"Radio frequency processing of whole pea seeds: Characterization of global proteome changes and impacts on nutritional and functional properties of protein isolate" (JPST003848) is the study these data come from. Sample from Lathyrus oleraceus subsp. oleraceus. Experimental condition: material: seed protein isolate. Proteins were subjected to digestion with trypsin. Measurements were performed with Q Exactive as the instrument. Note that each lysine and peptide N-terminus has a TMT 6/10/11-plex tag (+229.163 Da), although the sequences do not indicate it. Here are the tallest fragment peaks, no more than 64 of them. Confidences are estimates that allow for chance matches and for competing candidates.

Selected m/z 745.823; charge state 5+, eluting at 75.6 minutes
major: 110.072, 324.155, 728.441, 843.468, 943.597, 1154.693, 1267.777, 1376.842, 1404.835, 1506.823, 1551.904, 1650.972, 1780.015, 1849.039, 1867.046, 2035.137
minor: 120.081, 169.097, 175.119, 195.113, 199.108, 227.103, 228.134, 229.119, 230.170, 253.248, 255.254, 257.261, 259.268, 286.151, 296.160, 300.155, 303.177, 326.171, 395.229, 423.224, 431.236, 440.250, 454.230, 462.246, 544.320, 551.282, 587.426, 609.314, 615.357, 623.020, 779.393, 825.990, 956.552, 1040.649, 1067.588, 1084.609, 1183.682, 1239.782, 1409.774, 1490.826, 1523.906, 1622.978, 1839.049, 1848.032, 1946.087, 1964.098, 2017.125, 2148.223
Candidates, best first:
  KLAGDPNLHFVESPALAPPEVQIDIALQQR: 50%
  KLAGDPNLHFVESPALAPPEVQIDLALQQR: 50%
These differ only by I and L, which have the same mass.
Observed mass: 3724.079 Da
Ion assignments, assuming the first: H immonium at 110.072 | F immonium at 120.081 | int PA at 169.097 | y1+ at 175.119 | int PP at 195.113 | int PE-CO at 199.108 | int PE at 227.103 | int NL at 228.134 | int VE at 229.119 | whole tag at 230.170 | y2-NH3+ at 286.151 | int DIA at 300.155 | y2+ at 303.177 | int PPE at 324.155 | int PEV at 326.171 | int PPEV at 423.224 | y3+ at 431.236 | int PEVQ at 454.230 | int PNLH at 462.246 | y4+ at 544.320 | int PPEVQ at 551.282 | b1+ at 587.426 | int PNLHF at 609.314 | y5+ at 615.357 | b13+++ at 623.020 | y6+ at 728.441 | b11++ at 825.990 | y7+ at 843.468 | b5+ at 943.597 | y8+ at 956.552 | b6+ at 1040.649 | y9-NH3+ at 1067.588 | y9+ at 1084.609 | b7+ at 1154.693 | y10+ at 1183.682 | a8+ at 1239.782 | b8+ at 1267.777 | a9+ at 1376.842 | b9+ at 1404.835 | y12+ at 1409.774 | y13+ at 1506.823 | a10+ at 1523.906 | b10+ at 1551.904 | a11+ at 1622.978 | b11+ at 1650.972 | b12+ at 1780.015 | a13+ at 1839.049 | b13-H2O+ at 1849.039 | b13+ at 1867.046 | b14+ at 1964.098 | b15-H2O+ at 2017.125 | b15+ at 2035.137 | b16+ at 2148.223